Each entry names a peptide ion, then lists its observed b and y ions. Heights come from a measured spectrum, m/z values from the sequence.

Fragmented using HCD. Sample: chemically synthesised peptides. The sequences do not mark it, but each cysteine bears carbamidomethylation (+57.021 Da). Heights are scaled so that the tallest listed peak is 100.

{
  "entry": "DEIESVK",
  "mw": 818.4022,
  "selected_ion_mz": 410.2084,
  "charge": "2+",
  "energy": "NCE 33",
  "peak_list": [[147.1128,72,"y1"],[245.0768,62,"b2"],[246.1812,28,"y2"],[288.1736,3,"y5++"],[333.2133,55,"y3"],[462.2558,67,"y4"],[575.3399,100,"y5"],[704.3825,5,"y6"]]
}

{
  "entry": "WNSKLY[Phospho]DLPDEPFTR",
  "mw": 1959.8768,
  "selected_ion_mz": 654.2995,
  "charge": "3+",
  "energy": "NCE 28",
  "peak_list": [[175.1190,6,"y1"],[260.6476,10,"y4++"],[423.2350,2,"y3"],[431.2087,100,"y7++"],[487.7507,2,"y8++"],[494.2022,14,"b7++"],[520.2878,52,"y4"],[550.7443,3,"b8++"],[649.3304,34,"y5"],[764.3574,40,"y6"],[830.8846,5,"y13++"],[861.4101,83,"y7"],[872.3702,3,"b6"],[887.9060,3,"y14++"],[974.4942,2,"y8"],[987.3972,31,"b7"],[1100.4812,35,"b8"]]
}

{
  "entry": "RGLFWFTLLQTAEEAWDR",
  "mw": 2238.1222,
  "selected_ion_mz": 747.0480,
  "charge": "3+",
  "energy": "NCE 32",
  "peak_list": [[175.1190,39,"y1"],[290.1459,10,"y2"],[330.6844,5,"b5++"],[404.2187,4,"b6++"],[454.7425,19,"b7++"],[474.2823,20,"b4"],[476.2252,27,"y3"],[511.2845,3,"b8++"],[547.2623,41,"y4"],[567.8266,5,"b9++"],[660.3616,42,"b5"],[676.3049,39,"y5"],[682.3797,5,"b11++"],[805.3475,61,"y6"],[807.4301,31,"b6"],[876.3846,62,"y7"],[908.4777,66,"b7"],[977.4323,86,"y8"],[1021.5618,100,"b8"],[1105.4908,55,"y9"],[1134.6459,44,"b9"],[1218.5750,17,"y10"],[1262.7045,14,"b10"],[1331.6591,2,"y11"],[1363.7521,3,"b11"]]
}

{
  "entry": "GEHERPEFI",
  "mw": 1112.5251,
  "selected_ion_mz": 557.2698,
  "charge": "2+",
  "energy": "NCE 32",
  "peak_list": [[132.1019,13,"y1"],[187.0713,6,"b2"],[279.1703,15,"y2"],[305.1406,2,"b5++"],[324.1302,18,"b3"],[353.6670,2,"b6++"],[418.1883,33,"b7++"],[453.1729,7,"b4"],[464.2378,100,"y7++"],[491.7225,24,"b8++"],[505.2657,8,"y4"],[528.7591,3,"y8++"],[609.2739,14,"b5"],[661.3668,23,"y5"],[790.4094,53,"y6"],[835.3693,27,"b7"],[927.4683,31,"y7"],[982.4377,12,"b8"]]
}

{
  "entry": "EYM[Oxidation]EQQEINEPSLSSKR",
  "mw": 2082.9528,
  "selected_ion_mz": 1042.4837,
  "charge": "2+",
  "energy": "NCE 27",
  "peak_list": [[175.1190,15,"y1"],[293.1132,4,"b2"],[303.2139,3,"y2"],[390.2459,12,"y3"],[440.1486,10,"b3"],[477.2780,20,"y4"],[569.1912,4,"b4"],[590.3621,4,"y5"],[677.3940,7,"y6"],[694.3624,2,"y12++"],[697.2498,8,"b5"],[758.3917,8,"y13++"],[774.4468,100,"y7"],[822.9130,6,"y14++"],[825.3083,9,"b6"],[896.4307,14,"y15++"],[903.4894,27,"y8"],[954.3510,14,"b7"],[977.9624,5,"y16++"],[1017.5323,66,"y9"],[1067.4351,8,"b8"],[1130.6165,38,"y10"],[1181.4779,3,"b9"],[1259.6591,33,"y11"],[1310.5205,9,"b10"],[1387.7175,29,"y12"],[1515.7761,11,"y13"],[1644.8187,6,"y14"]]
}

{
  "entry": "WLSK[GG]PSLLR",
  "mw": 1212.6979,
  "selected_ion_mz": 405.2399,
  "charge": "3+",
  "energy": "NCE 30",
  "peak_list": [[175.1190,12,"y1"],[201.1472,1,"y3++"],[288.2030,15,"y2"],[293.1896,16,"y5++"],[300.1707,6,"b2"],[387.2027,6,"b3"],[401.2871,15,"y3"],[414.2585,4,"y6++"],[457.7745,2,"y7++"],[488.3191,29,"y4"],[585.3719,100,"y5"],[827.5098,2,"y6"],[914.5418,2,"y7"]]
}

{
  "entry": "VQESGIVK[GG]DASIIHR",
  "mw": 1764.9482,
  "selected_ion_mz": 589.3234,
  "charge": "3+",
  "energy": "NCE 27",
  "peak_list": [[175.1190,8,"y1"],[228.1343,35,"b2"],[312.1779,12,"y2"],[348.7112,3,"y6++"],[357.1768,7,"b3"],[425.2619,14,"y3"],[501.2303,2,"b5"],[527.2936,14,"y8++"],[538.3460,6,"y4"],[576.8278,22,"y9++"],[614.3144,4,"b6"],[625.3780,16,"y5"],[633.3699,3,"y10++"],[661.8806,13,"y11++"],[696.4152,16,"y6"],[705.3966,36,"y12++"],[713.3828,4,"b7"],[769.9179,100,"y13++"],[811.4421,28,"y7"],[833.9472,14,"y14++"],[1053.5800,18,"y8"],[1070.5476,1,"b9"],[1152.6484,9,"y9"]]
}

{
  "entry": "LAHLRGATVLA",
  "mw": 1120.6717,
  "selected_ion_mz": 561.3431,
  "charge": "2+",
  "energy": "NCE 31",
  "peak_list": [[185.1284,4,"b2"],[203.1390,46,"y2"],[302.2074,2,"y3"],[322.1874,12,"b3"],[360.2192,7,"b7++"],[410.7430,70,"b8++"],[460.2773,95,"b9++"],[469.2825,23,"y9++"],[504.8011,3,"y10++"],[516.8193,34,"b10++"],[591.3726,3,"b5"],[687.4148,6,"y7"],[719.4311,5,"b7"],[800.4988,13,"y8"],[820.4788,38,"b8"],[919.5472,100,"b9"],[937.5578,10,"y9"],[1032.6312,5,"b10"]]
}

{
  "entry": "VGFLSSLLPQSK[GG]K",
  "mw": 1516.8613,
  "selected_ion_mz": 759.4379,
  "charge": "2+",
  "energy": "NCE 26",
  "peak_list": [[147.1128,3,"y1"],[304.1656,20,"b3"],[389.2507,11,"y2"],[417.2496,7,"b4"],[476.2827,7,"y3"],[504.2816,5,"b5"],[591.3137,2,"b6"],[604.3413,1,"y4"],[607.8588,7,"y10++"],[681.3930,6,"y11++"],[686.3852,11,"b12++"],[701.3940,100,"y5"],[704.3978,12,"b7"],[709.9037,5,"y12++"],[814.4781,36,"y6"],[817.4818,19,"b8"],[927.5622,15,"y7"],[1014.5942,23,"y8"],[1042.5931,1,"b10"],[1101.6262,41,"y9"],[1214.7103,6,"y10"],[1371.7631,3,"b12"]]
}

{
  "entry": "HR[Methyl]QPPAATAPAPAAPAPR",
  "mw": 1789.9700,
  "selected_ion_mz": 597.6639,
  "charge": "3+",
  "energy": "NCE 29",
  "peak_list": [[267.1508,4,"b4++"],[272.1717,2,"y2"],[340.1979,69,"y7++"],[351.1957,11,"b6++"],[375.7165,3,"y8++"],[386.7143,19,"b7++"],[424.2429,18,"y9++"],[436.2415,4,"b3"],[437.2381,39,"b8++"],[440.2616,21,"y4"],[459.7614,4,"y10++"],[472.7567,40,"b9++"],[511.2987,10,"y5"],[521.2831,11,"b10++"],[556.8016,10,"b11++"],[582.3358,10,"y6"],[679.3886,68,"y7"],[701.3842,3,"b6"],[750.4257,12,"y8"],[772.4213,10,"b7"],[847.4785,100,"y9"],[873.4689,8,"b8"],[918.5156,7,"y10"],[944.5061,39,"b9"],[1019.5632,2,"y11"],[1112.5959,8,"b11"]]
}

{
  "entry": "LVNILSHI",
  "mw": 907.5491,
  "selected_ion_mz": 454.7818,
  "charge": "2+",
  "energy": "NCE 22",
  "peak_list": [[132.1019,2,"y1"],[213.1598,37,"b2"],[269.1608,7,"y2"],[327.2027,13,"b3"],[348.7056,3,"y6++"],[356.1928,12,"y3"],[389.2345,2,"b7++"],[398.2398,4,"y7++"],[440.2867,4,"b4"],[469.2769,21,"y4"],[582.3610,12,"y5"],[696.4039,100,"y6"],[777.4617,1,"b7"],[795.4723,11,"y7"]]
}